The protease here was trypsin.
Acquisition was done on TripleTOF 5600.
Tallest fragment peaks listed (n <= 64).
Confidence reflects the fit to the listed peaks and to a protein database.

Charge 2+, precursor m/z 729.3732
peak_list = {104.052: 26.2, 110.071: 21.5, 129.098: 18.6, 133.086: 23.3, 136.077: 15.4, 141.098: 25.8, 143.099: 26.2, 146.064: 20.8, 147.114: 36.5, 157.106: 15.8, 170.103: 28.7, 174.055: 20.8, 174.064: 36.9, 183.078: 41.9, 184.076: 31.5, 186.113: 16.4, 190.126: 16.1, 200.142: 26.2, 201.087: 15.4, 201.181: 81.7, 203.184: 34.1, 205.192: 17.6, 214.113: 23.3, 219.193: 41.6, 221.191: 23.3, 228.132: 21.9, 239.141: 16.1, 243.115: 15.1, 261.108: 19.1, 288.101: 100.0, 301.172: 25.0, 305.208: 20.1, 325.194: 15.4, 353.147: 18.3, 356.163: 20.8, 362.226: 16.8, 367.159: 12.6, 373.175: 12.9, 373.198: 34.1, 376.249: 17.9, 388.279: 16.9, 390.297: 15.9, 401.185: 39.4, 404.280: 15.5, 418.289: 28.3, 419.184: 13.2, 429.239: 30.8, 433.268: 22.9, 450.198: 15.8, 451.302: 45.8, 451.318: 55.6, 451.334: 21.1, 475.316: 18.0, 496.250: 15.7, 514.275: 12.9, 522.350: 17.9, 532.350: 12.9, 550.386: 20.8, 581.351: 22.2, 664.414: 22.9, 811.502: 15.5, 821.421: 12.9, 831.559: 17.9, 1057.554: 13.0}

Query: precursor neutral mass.
The expression (m/z − 1.00728) × 2 evaluates to 1456.732 Da.

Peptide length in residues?
Peptide length = 9 residues.

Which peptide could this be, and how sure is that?
(+42.01)-MNIMDFNVK(+304.21), probability 99%

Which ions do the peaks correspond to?
- y1+, 451.32
- y2+, 550.39
- y4+, 811.50
- y6+, 1057.55
- b2+, 288.10
- b3+, 401.19
- a1+, 146.06
- imm. M, 104.05

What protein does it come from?
Endophilin-B1 (Sh3glb1, Q6AYE2), residues 1 to 9.

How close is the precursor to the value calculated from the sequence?
The calculated m/z comes out at 729.3753, for an error of -2.9 ppm.

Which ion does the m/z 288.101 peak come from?
The ion observed at m/z 288.101 is b2+. It represents the first 2 residues (MN), charge 1+.